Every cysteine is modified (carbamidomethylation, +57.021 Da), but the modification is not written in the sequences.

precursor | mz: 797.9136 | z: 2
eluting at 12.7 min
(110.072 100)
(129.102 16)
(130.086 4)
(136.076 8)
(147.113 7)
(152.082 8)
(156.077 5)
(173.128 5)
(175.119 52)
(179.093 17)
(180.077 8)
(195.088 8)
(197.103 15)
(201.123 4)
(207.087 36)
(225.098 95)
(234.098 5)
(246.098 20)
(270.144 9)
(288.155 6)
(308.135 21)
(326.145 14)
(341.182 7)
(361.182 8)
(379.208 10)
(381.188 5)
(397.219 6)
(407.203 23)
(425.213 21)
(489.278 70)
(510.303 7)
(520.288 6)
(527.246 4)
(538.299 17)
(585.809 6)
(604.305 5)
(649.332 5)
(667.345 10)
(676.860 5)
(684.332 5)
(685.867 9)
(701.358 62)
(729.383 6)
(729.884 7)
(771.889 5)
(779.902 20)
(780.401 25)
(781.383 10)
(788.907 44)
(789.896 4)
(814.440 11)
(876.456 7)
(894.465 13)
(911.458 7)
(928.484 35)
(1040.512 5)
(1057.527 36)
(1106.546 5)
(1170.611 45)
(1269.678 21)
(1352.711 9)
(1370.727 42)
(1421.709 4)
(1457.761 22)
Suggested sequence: HSTVLENLPDKADR
Confidence: firm
Mods: none
Elemental formula: C67H111N21O24
Calculated monoisotopic mass: 1593.8111 Da
Error: +1.0 ppm
Bond coverage: 12 of 13
Residues the ladder does not order: A12-D13
Assigned peaks: 175.119 y1; 361.182 y3; 489.278 y4; 604.305 y5; 701.358 y6; 814.440 y7; 928.484 y8; 1057.527 y9; 1170.611 y10; 585.809 y10^2; 1269.678 y11; 1370.727 y12; 685.867 y12^2; 1457.761 y13; 729.383 y13^2; 225.098 b2; 326.145 b3; 425.213 b4; 538.299 b5; 667.345 b6; 781.383 b7; 894.465 b8; 1106.546 b10; 684.332 y6-NH3; 911.458 y8-NH3; 1352.711 y12-H2O; 676.860 y12-H2O^2; 207.087 b2-H2O; 308.135 b3-H2O; 407.203 b4-H2O; 520.288 b5-H2O; 649.332 b6-H2O; 876.456 b8-H2O; 197.103 a2; 397.219 a4; 510.303 a5; 788.907 p-H2O^2; 173.128 int(TV-CO); 201.123 int(TV); 270.144 int(STV-H2O); 288.155 int(STV); 341.182 int(PDK); 527.246 int(PDKAD); 110.072 imm(H); 729.884 y13^2 isotope

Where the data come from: Digestion: trypsin. MS2 spectra: HCD, acquired on Q Exactive.